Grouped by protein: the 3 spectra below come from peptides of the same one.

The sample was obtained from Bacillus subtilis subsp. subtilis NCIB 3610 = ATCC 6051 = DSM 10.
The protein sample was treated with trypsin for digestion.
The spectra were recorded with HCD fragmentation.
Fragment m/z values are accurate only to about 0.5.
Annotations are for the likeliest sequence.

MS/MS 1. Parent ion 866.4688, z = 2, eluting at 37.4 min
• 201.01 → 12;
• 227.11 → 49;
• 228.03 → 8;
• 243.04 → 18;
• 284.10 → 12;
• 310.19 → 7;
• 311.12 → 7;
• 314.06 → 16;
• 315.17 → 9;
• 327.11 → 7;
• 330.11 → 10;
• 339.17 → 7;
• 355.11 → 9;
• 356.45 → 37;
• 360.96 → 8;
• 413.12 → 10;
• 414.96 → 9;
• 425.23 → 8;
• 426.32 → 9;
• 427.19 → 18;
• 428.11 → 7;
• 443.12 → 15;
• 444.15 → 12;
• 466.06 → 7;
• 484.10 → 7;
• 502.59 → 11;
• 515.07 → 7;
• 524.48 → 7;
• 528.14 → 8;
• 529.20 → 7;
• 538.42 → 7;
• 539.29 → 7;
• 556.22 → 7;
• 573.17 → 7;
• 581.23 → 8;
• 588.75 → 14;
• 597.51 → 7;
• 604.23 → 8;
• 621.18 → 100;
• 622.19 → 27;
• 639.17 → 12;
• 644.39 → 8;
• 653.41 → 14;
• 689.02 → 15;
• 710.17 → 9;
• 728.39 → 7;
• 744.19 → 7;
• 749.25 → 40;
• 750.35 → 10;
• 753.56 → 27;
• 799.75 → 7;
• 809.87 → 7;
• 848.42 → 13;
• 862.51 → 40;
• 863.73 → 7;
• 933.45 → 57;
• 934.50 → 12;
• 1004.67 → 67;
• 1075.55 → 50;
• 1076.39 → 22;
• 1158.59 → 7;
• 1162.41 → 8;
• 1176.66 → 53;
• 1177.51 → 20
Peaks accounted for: 360.96 is y3 | 621.18 is y5 | 749.25 is y6 | 862.51 is y7 | 933.45 is y8 | 1004.67 is y9 | 1075.55 is y10 | 1176.66 is y11 | 588.75 is y11^2 | 653.41 is y12^2 | 689.02 is y13^2 | 753.56 is y14^2 | 809.87 is y15^2 | 227.11 is b2 | 356.45 is b3 | 427.19 is b4 | 556.22 is b5 | 728.39 is b7 | 604.23 is y5-17 | 1158.59 is y11-18 | 644.39 is y12-18^2 | 339.17 is b3-17 | 639.17 is b6-18 | 710.17 is b7-18 | 528.14 is a5 | 428.11 is b4 isotope | 622.19 is y5 isotope | 750.35 is y6 isotope | 934.50 is y8 isotope | 1076.39 is y10 isotope | 1177.51 is y11 isotope
ID: LLEAETAAALKPYADR (99%)

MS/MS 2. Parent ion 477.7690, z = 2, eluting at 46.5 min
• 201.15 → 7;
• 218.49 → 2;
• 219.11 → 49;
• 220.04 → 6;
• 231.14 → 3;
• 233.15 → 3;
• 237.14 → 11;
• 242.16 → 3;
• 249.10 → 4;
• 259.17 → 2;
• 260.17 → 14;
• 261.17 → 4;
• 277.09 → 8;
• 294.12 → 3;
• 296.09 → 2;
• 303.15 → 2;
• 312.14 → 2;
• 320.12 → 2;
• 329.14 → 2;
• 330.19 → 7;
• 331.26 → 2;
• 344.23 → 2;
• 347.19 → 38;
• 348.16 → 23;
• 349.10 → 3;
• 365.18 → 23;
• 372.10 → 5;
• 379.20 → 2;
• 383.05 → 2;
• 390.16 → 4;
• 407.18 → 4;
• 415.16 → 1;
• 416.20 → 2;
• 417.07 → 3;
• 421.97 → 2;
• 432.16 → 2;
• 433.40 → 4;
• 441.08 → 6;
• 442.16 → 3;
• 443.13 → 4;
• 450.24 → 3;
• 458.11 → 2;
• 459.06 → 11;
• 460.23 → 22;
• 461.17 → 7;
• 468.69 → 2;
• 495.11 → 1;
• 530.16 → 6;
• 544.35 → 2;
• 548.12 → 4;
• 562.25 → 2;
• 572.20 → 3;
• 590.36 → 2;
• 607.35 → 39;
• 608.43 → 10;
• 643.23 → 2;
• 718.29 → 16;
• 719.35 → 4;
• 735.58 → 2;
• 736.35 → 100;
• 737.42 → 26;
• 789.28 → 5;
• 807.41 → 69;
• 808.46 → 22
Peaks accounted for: 260.17 is y2 | 347.19 is y3 | 460.23 is y4 | 607.35 is y5 | 736.35 is y6 | 807.41 is y7 | 219.11 is b2 | 348.16 is b3 | 242.16 is y2-18 | 329.14 is y3-18 | 201.15 is b2-18 | 461.17 is y4 isotope | 608.43 is y5 isotope | 737.42 is y6 isotope
ID: FAEFLSLK (99%)

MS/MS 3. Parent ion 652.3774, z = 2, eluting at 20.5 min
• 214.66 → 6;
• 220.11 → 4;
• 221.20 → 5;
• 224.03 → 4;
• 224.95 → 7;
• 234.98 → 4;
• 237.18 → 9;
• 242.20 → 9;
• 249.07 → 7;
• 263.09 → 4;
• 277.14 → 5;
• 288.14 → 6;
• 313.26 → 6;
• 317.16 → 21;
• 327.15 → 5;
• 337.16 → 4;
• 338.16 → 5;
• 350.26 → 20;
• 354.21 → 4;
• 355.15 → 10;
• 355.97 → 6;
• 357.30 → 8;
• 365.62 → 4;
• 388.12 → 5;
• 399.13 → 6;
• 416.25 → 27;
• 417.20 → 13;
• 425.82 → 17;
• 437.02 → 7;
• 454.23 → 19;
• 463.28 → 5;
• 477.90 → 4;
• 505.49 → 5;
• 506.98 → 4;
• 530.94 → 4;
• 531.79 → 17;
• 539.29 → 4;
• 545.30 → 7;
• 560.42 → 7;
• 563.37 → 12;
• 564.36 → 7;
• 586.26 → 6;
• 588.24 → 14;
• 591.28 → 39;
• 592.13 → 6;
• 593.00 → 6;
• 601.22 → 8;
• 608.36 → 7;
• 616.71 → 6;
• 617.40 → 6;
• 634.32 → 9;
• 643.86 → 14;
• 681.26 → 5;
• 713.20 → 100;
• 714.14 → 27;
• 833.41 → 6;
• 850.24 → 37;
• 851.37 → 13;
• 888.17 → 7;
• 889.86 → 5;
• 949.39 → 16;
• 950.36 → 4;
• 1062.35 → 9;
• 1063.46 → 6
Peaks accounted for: 416.25 is y4 | 545.30 is y5 | 713.20 is y7 | 357.30 is y7^2 | 850.24 is y8 | 425.82 is y8^2 | 949.39 is y9 | 1062.35 is y10 | 531.79 is y10^2 | 588.24 is y11^2 | 242.20 is b2 | 355.15 is b3 | 454.23 is b4 | 591.28 is b5 | 399.13 is y4-17 | 224.03 is b2-18 | 224.95 is b2-17 | 337.16 is b3-18 | 338.16 is b3-17 | 327.15 is a3 | 563.37 is a5 | 592.13 is b5 isotope | 714.14 is y7 isotope | 851.37 is y8 isotope | 950.36 is y9 isotope | 1063.46 is y10 isotope
ID: KLIVHPAEPSGR (99%)

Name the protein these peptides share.
Nuclease SbcCD subunit C (sbcC, O06714).

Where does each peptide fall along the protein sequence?
FAEFLSLK (154-161), LLEAETAAALKPYADR (280-295), KLIVHPAEPSGR (1110-1121).

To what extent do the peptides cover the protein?
A total of 36 of 1130 residues (3%).